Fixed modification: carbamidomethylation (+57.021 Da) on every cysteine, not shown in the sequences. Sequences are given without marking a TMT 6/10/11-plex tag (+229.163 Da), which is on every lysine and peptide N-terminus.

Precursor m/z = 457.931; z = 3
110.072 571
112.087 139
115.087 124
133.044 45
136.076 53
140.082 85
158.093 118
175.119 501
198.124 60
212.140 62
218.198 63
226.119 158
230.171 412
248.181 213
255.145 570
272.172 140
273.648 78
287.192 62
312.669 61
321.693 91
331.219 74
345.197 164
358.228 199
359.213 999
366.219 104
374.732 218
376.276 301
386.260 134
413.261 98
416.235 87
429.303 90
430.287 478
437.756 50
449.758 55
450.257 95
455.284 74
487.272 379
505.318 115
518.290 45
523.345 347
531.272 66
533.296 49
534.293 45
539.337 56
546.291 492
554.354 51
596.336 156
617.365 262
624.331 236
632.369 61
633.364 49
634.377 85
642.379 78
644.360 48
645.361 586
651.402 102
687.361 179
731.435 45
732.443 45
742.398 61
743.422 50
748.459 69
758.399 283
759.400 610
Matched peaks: 376.276 y1, 523.345 y2, 651.402 y3, 748.459 y4, 374.732 y4(2+), 345.197 b1, 416.235 b2, 487.272 b3, 624.331 b4, 312.669 b4(2+), 634.377 y3-NH3, 731.435 y4-NH3, 366.219 y4-NH3(2+), 596.336 a4, 110.072 immonium H, 230.171 tag ion
Suggested sequence: DAAHPQFK
Certainty: confident, 99%
Molecular formula: C57[13C]8H100N14[15N]2O16
Bond coverage: 7 of 7
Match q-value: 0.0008
Neutral mass: 1370.771 Da

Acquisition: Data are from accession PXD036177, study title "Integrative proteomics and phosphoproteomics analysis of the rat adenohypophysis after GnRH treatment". Species sampled: Rattus norvegicus. Digestion enzyme: trypsin. MS instrument: Q Exactive HF | fragmentation: HCD.